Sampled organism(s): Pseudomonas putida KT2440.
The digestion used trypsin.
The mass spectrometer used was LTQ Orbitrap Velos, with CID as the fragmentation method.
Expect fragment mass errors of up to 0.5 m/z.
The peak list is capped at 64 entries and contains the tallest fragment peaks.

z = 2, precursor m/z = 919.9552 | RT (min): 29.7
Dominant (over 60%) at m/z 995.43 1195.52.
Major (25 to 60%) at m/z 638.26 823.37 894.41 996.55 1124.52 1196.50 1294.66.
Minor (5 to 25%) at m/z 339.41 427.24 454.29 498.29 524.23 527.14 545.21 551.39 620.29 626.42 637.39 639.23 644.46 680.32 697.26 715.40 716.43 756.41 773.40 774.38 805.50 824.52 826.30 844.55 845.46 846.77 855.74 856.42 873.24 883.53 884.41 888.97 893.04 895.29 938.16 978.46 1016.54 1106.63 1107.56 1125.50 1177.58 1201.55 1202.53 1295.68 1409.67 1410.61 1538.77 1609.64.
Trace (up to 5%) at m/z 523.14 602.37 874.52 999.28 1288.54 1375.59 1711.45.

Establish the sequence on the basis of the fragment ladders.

Charge 2+ and m/z 919.9552 put the neutral mass of the precursor at 1837.896 Da.

y ions read from the C-terminal end; the starting point is water plus a proton (19.018):
y? 551.39: +532.37 = unidentified residues
y? 638.26: +86.87 = S
y? 823.37: +185.11 = K(+57.02)
y? 894.41: +71.04 = A
y? 995.43: +101.02 = T
y? 1124.52: +129.09 = E
y? 1195.52: +71.00 = A
y? 1294.66: +99.14 = V
y? 1409.67: +115.01 = D
y? 1538.77: +129.10 = E
y? 1609.64: +70.87 = A
Delta (MH+ - last y): 229.26 = a gap that could be D + N, or K/Q + T

Series: b; read from: N-terminus; start: a proton (1.007):
b? 545.21: +544.20 = unidentified residues
b? 644.46: +99.25 = V
b? 715.40: +70.94 = A
b? 844.55: +129.15 = E
b? 1016.54: +171.99 = a gap that could be A + T, or D + G
b? 1201.55: +185.01 = K(+57.02)
b? 1288.54: +86.99 = S
b? 1375.59: +87.05 = S
What is left from the last b ion to MH+ less water: 445.30 = unidentified residues

So far the sequence reads [229.26]AEDVAETAK(cam)SS[445.30], with masses in place of the unread parts.

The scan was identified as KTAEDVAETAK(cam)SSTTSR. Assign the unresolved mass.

The gap of 229.26 is KT, calculated 229.143.
The gap of 445.30 is TTSR, calculated 445.228.
Whole peptide: calculated 1837.902 Da, measured 1837.896.

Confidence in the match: fairly high, 90%
Labelled peaks: 498.29 y9++, 527.14 b5-H2O, 545.21 b5, 551.39 y5, 620.29 y6-H2O, 638.26 y6, 639.23 y6 13C, 644.46 b6, 697.26 b7-H2O, 715.40 b7, 805.50 y15++, 823.37 y7, 824.52 y7 13C, 826.30 b8-H2O, 844.55 b8, 845.46 b8 13C, 855.74 y16++, 894.41 y8, 895.29 y8 13C, 978.46 y9-NH3, 995.43 y9, 996.55 y9 13C, 999.28 b10-NH3, 1016.54 b10, 1124.52 y10, 1125.50 y10 13C, 1177.58 y11-H2O, 1195.52 y11, 1196.50 y11 13C, 1201.55 b11, 1202.53 b11 13C, 1288.54 b12, 1294.66 y12, 1295.68 y12 13C, 1375.59 b13, 1409.67 y13, 1410.61 y13 13C, 1538.77 y14, 1609.64 y15